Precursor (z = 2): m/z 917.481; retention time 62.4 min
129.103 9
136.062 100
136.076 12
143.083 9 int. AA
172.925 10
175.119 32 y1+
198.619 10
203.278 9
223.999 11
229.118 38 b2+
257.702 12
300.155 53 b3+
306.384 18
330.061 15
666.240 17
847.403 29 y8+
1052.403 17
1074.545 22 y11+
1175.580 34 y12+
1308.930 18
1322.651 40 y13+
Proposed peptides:
1. LDAVIFTGGIGENAAMVR, probable, 90%
Monoisotopic mass: 1832.9455 Da
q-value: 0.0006
Measured neutral mass: 1832.947 Da
Order not fixed by the main ion series: L1-D2, V4-I5, G8-I10, G11-V17

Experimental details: Runs appear to be phosphoproteomic analyses (HAMMOC phosphopeptide enrichment) of Klebsiella pneumoniae and a magA-related sample. The protein sample was treated with trypsin for digestion.